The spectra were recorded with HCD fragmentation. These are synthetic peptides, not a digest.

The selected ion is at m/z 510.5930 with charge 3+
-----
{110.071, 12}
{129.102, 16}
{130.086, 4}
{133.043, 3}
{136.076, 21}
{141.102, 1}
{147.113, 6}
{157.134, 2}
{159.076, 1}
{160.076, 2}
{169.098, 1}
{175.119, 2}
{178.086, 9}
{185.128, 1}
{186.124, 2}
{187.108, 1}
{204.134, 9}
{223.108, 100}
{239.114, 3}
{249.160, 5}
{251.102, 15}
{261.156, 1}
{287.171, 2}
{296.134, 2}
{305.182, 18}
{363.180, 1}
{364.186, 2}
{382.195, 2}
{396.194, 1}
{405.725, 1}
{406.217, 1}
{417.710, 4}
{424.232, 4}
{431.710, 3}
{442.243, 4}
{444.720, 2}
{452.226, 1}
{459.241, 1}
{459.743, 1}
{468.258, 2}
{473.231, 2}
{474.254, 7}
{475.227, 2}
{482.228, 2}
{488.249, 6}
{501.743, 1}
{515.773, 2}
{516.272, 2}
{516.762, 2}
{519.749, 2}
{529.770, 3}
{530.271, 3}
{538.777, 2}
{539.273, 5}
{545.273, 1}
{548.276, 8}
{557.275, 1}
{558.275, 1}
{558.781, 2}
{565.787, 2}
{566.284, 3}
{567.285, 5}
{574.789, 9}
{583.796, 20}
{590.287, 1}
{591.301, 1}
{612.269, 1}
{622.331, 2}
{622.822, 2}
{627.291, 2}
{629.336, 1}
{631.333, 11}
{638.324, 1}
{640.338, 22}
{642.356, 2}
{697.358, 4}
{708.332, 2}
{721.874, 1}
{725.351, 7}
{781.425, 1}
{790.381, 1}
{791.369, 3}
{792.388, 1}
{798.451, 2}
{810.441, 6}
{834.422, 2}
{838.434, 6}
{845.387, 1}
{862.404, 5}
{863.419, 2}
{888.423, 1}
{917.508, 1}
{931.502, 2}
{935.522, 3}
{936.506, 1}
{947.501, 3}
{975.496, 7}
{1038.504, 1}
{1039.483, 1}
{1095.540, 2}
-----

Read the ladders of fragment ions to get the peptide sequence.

Converting the precursor at m/z 510.5930 (3+) to neutral mass gives 1528.757 Da.

The y-ion series, read from the C-terminus, with a start of 19.018 (water plus a proton):
y1 147.113: +128.095 = K
y2 204.134: +57.021 = G
y3 305.182: +101.048 = T
y4 442.243: +137.061 = H
y6 642.356: +200.113 = a gap that fits L/I + S, or T + V (order open)
y7 798.451: +156.095 = R
y8 935.522: +137.071 = H
y9 1095.540: +160.018 = C(+57.02)
Between the last y ion and the whole peptide (MH+): 434.22 = an open gap

b series, read from the N-terminus, starting from a proton (1.007):
b2 251.102: +250.095 = a gap that fits S + Y (order open)
b3 364.186: +113.084 = L/I
b 888.423: +524.237 = an open gap

Across the two ladders, b 364.186 to the complement of y 1095.540: 71.05 = A

These singly charged ions give only part of the sequence: <250.095>LAC[Carbamidomethyl]HR<200.113>HTGK. L is written for L/I.

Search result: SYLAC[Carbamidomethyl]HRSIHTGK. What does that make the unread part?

The gap of 250.095 is SY, calculated 250.095.
The gap of 200.113 is SI, calculated 200.116.
Its calculated mass is 1528.757 Da, and the precursor gives 1528.757.

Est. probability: 0.99
Assigned peaks: 110.071 Imm-H | 129.102 y1-H2O | 130.086 y1-NH3 | 133.043 Imm-C(cam) | 136.076 Imm-Y | 147.113 y1 | 157.134 LA-CO internal | 159.076 TG internal | 185.128 LA internal | 186.124 y2-H2O | 187.108 y2-NH3 | 204.134 y2 | 223.108 a2 | 239.114 HT internal | 251.102 b2 | 287.171 y3-H2O | 296.134 HTG internal | 305.182 y3 | 364.186 b3 | 424.232 y4-H2O | 442.243 y4 | 459.743 y8-NH3++ | 468.258 y8++ | 539.273 y9-H2O++ | 548.276 y9++ | 574.789 y10-H2O++ | 583.796 y10++ | 631.333 y11-H2O++ | 640.338 y11++ | 642.356 y6 | 721.874 y12++ | 781.425 y7-NH3 | 798.451 y7 | 888.423 b7 | 917.508 y8-H2O | 935.522 y8 | 1095.540 y9